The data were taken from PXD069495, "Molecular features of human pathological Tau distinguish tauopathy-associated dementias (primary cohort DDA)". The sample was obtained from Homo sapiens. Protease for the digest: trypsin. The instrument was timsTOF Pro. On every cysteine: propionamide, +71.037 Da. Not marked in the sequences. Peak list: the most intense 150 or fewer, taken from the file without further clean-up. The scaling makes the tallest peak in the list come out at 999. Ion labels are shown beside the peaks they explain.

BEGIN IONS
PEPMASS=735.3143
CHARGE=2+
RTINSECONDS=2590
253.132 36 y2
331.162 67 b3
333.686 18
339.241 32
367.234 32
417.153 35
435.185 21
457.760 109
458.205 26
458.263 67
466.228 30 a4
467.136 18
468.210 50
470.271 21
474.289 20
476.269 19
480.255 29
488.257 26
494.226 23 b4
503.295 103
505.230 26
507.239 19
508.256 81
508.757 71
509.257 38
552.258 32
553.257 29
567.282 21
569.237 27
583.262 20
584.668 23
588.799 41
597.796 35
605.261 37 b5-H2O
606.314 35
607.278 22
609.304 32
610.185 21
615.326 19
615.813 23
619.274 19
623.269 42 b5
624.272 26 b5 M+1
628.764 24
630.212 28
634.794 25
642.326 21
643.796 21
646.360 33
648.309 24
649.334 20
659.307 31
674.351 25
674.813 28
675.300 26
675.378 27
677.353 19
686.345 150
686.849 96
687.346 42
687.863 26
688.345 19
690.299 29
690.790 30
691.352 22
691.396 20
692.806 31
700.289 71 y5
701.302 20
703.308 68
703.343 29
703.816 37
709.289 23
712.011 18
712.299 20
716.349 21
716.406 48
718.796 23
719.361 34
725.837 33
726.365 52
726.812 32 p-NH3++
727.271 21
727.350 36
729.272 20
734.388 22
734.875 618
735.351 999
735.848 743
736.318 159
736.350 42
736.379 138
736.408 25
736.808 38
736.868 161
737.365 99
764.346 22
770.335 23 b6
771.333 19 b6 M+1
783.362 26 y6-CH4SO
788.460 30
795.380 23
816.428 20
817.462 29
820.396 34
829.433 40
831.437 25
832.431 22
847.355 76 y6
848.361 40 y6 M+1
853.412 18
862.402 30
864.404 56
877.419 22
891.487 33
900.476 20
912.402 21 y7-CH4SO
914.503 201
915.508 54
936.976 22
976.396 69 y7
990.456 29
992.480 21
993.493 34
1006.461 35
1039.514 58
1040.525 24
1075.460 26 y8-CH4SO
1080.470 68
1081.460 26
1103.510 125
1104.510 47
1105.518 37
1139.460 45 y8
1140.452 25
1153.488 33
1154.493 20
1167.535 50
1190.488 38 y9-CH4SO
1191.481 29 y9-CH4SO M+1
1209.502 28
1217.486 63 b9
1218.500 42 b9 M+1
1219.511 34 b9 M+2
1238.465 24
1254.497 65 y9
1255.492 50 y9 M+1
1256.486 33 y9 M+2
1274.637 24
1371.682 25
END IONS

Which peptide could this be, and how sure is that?
SKDYEFM[+15.9949]WNPH
Confidence in the match: probable

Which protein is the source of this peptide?
Creatine kinase B-type (CKB, P12277), residues 266 to 276.

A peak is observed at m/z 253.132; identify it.
Peak at m/z 253.132, assigned y2: the last 2 residues (PH), charge 1+.